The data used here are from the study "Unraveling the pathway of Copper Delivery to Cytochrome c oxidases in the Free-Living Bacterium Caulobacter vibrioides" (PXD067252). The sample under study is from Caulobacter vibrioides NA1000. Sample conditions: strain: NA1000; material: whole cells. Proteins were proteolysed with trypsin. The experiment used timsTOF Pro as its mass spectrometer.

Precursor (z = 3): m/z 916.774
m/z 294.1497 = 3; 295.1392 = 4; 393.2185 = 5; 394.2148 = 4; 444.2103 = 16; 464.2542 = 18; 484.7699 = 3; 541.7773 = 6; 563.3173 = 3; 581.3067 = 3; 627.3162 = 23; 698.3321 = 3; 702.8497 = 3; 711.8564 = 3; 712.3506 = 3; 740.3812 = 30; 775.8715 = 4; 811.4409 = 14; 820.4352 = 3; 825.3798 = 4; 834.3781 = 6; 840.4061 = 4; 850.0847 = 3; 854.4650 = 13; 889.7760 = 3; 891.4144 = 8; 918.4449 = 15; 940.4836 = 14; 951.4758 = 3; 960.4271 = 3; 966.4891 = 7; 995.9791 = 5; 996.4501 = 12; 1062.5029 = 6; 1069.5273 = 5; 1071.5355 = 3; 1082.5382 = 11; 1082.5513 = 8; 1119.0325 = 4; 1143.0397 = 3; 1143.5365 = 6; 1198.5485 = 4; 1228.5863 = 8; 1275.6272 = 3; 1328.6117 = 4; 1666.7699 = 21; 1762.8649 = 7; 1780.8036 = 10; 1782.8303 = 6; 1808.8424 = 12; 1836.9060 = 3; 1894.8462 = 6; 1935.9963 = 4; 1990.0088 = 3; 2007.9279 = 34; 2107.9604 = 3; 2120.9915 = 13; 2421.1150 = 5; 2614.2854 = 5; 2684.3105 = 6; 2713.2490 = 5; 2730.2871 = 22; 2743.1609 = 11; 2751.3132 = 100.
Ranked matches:
1) AEKDPSILNNPQNEEEEALYAVM(ox)K (confidence 99%)
Modifications: oxidation on M23
Elemental formula: C117H186N30O44S
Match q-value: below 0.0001
Taxon: Caulobacter vibrioides
Precursor neutral mass: 2747.300 Da
Order not shown by the fragments: A1-E2, K3-D4, P5-S6, P11-E14, A18-L19, M23-K24
Peak identities: y17 at 2007.93, y5 at 627.32, y14 at 1666.77, y4 at 464.25, b4 at 444.21, y8 at 940.48, y7 at 811.44, b8 at 854.47, y18 at 2120.99, b16 at 1808.84, b18-NH3++ at 996.45, y15 at 1780.80, b10 at 1082.55, b20++ M+1 at 1143.54, y16 at 1894.85, b10++ at 541.78, y9 at 1069.53, y3 at 393.22, b15++ at 840.41, y14-NH3++ at 825.38, b14++ at 775.87, y10 at 1198.55, b11-H2O++ at 581.31, y22+++ at 850.08, b17-H2O++ at 960.43, y2 at 294.15, y5-CH4SO at 563.32, b20++ at 1143.04, b9-NH3 at 951.48, b13-NH3++ at 702.85